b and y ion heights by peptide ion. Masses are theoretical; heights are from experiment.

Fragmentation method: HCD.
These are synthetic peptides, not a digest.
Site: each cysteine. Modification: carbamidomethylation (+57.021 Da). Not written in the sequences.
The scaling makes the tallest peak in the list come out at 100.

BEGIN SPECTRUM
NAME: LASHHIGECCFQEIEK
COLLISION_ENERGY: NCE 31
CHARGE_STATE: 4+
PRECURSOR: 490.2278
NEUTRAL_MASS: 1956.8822
147.1128=67.2 = y1
185.1284=22.7 = b2
276.1554=50.3 = y2
358.6956=5.0 = b7^2+
389.2395=43.3 = y3
409.2194=24.2 = b4
423.2169=64.0 = b8^2+
503.2322=96.3 = b9^2+
518.2820=100.0 = y4
546.2783=24.8 = b5
583.2475=81.8 = b10^2+
646.3406=87.8 = y5
656.7817=18.0 = b11^2+
659.3624=24.8 = b6
716.3839=3.2 = b7
720.8110=16.9 = b12^2+
785.3323=10.6 = b13^2+
793.4091=32.6 = y6
845.4265=28.4 = b8
953.4397=4.4 = y7
1005.4571=15.1 = b9
END SPECTRUM

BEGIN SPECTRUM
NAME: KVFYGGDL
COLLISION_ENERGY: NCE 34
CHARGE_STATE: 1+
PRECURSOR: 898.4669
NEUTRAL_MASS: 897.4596
132.1019=18.6 = y1
228.1707=26.7 = b2
304.1503=18.7 = y3
361.1718=68.6 = y4
375.2391=100.0 = b3
524.2351=89.2 = y5
538.3024=57.5 = b4
595.3239=29.4 = b5
652.3453=22.7 = b6
671.3035=66.2 = y6
767.3723=72.3 = b7
770.3719=5.6 = y7
END SPECTRUM

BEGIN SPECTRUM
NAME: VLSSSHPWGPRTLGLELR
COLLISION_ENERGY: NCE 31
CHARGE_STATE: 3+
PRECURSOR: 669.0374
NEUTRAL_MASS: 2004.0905
175.1190=4.2 = y1
213.1598=11.3 = b2
288.2030=12.9 = y2
300.1918=1.5 = b3
556.3328=3.3 = y10^2+
587.3511=0.8 = y5
611.3148=2.8 = b6
649.3724=2.6 = y11^2+
697.8988=48.2 = y12^2+
766.4282=15.3 = y13^2+
794.9333=0.8 = b15^2+
809.9443=14.6 = y14^2+
853.4603=21.6 = y15^2+
859.4547=4.1 = b16^2+
894.4468=0.7 = b8
896.9763=100.0 = y16^2+
953.5183=9.2 = y17^2+
END SPECTRUM